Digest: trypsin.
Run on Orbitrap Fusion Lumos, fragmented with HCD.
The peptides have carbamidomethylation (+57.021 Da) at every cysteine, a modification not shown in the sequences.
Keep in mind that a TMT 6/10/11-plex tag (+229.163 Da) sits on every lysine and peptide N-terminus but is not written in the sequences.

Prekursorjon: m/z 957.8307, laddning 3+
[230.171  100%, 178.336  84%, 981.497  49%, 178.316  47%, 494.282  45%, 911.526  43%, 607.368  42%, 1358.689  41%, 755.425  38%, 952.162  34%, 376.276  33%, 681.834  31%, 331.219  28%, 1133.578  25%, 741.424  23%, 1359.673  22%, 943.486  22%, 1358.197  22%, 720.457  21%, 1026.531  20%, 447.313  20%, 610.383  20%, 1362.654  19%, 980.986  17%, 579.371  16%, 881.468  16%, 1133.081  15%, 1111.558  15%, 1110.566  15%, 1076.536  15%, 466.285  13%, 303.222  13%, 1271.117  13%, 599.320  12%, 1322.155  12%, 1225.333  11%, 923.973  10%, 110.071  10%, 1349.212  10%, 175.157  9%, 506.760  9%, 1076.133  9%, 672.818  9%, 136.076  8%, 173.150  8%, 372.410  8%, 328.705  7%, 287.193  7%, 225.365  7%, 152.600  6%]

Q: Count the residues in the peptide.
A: Its length is 20 residues.

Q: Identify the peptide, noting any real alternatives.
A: TYILTCEHDVLRDDGIMYAK (99%)

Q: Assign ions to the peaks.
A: 230.171 (cleaved tag), 494.282 (b2+), 911.526 (y6+), 607.368 (b3+), 755.425 (y11++), 952.162 (parent-NH3+++), 376.276 (y1+), 681.834 (b9++), 331.219 (b1+), 1133.578 (y17++ isotope), 741.424 (y4+), 720.457 (b4+), 1026.531 (y7+), 447.313 (y2+), 610.383 (y3+), 1362.654 (b9+), 980.986 (b14++), 579.371 (a3+), 881.468 (y13++), 1133.081 (y17++), 1110.566 (b7+), 1076.536 (y16++), 466.285 (a2+), 303.222 (a1+), 1271.117 (y19++), 110.071 (H immonium), 672.818 (b9-H2O++), 136.076 (Y immonium)